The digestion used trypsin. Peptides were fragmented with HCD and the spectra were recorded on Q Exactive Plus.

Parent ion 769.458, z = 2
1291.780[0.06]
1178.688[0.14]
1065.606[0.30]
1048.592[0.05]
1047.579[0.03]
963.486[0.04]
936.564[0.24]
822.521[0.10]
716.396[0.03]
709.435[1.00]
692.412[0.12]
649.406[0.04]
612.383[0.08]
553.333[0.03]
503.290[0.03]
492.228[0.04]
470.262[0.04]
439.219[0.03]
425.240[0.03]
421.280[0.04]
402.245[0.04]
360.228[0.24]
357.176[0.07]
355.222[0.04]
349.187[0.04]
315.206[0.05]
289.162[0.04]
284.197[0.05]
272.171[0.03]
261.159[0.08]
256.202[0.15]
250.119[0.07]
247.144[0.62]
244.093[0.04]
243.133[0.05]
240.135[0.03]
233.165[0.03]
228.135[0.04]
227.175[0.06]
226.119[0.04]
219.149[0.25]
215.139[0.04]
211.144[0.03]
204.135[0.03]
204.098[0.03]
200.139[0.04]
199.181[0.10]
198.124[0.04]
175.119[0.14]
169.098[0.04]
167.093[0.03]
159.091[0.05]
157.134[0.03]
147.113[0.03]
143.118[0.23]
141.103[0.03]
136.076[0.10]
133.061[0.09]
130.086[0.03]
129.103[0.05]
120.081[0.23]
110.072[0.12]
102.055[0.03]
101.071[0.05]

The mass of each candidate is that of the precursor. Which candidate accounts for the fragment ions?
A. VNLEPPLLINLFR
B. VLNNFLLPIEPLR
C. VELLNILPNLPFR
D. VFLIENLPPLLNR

D = VFLIENLPPLLNR. b and y ion matches: 1 for A, 1 for B, 1 for C and 14 for D.

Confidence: firm, 99%
Interpreted peaks:
mz,ion
102.06,imm. E
120.08,imm. F
175.12,y1
199.18,int(LI-CO)
200.14,int(NL-CO)
211.14,int(LP)
215.14,int(IE-CO)
219.15,a2
227.18,int(LI)
228.14,int(NL)
233.17,int(FL-CO)
243.13,int(IE)
244.09,int(EN)
247.14,b2
261.16,int(FL)
289.16,y2
355.22,y6++
357.18,int(IEN)
360.23,b3
402.25,y3
421.28,int(LPPL)
470.26,int(LIEN)
503.29,int(FLIE)
612.38,y5
692.41,y6-NH3
709.44,y6
716.40,b6
822.52,y7
936.56,y8
1065.61,y9
1178.69,y10
1291.78,y11